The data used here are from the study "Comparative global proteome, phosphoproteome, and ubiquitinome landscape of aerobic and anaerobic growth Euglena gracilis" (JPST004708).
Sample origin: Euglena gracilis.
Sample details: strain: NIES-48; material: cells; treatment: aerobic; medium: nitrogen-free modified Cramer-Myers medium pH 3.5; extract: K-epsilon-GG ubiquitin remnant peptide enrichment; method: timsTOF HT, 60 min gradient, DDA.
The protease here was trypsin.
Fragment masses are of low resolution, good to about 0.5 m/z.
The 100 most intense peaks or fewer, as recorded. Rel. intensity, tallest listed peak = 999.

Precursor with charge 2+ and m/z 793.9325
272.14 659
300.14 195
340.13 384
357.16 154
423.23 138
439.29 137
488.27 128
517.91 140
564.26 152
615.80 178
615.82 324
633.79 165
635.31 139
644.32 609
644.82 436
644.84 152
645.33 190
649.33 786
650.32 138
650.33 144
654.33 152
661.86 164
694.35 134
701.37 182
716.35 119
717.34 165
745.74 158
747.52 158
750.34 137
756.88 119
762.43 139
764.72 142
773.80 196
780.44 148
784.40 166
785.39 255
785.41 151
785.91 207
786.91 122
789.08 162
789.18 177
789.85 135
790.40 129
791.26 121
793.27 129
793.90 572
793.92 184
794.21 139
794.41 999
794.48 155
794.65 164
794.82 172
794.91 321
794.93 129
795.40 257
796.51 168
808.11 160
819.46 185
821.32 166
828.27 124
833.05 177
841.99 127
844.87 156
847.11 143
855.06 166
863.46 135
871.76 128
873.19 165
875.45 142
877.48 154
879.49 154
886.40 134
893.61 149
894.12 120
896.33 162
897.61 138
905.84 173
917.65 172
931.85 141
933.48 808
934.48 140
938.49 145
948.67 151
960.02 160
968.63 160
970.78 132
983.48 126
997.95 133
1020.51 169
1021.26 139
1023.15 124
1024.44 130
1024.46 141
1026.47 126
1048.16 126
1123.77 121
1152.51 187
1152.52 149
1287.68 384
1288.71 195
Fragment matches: 272.14 is a2, 300.14 is b2, 357.16 is b3, 423.23 is y3, 615.82 is y12++, 644.32 is y13++, 649.33 is y5, 650.32 is y5 isotope, 654.33 is b6, 750.34 is b8-H2O, 785.39 is p-H2O++, 819.46 is y7, 933.48 is y9, 934.48 is y9 isotope, 938.49 is b10, 1020.51 is y10, 1287.68 is y13, 1288.71 is y13 isotope
Peptide candidates:
1) WLGPLSGGAVPEYLK 99%
Modifications: none | Elemental formula: C76H115N17O20 | Precursor mass error: +0.0 ppm | Share of listed intensity explained: 28% | Backbone bonds with an ion: 7 of 14 | Neutral mass: 1585.850 Da